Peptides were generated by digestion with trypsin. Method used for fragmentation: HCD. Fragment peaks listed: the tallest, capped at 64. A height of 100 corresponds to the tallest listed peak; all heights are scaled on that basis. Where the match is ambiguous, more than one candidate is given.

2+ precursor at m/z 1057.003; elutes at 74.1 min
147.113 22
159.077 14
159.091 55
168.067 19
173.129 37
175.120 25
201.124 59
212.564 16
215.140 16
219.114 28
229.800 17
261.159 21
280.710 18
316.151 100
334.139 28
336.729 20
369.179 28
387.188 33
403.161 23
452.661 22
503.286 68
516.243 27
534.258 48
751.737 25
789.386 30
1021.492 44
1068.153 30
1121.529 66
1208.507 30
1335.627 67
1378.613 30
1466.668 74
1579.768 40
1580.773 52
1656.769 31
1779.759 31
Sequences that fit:
1. SLDAFLMDVTSDESVGEVAK (0.90)
Formula: C90H145N21O35S | Theoretical neutral mass: 2111.9933 Da | Explained intensity: 62% | Backbone bonds with an ion: 9 of 19 | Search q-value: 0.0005 | Neutral mass: 2111.991 Da
Fragment ions:
147.113 y1+
503.286 y5+
1121.529 y11+
1335.627 y13+
1466.668 y14+
1579.768 y15+
201.124 b2+
316.151 b3+
387.188 b4+
534.258 b5+
369.179 b4-H2O+
516.243 b5-H2O+
173.129 a2+
219.114 int. AF
261.159 int. FL
334.139 int. DAF
1580.773 y15+ iso1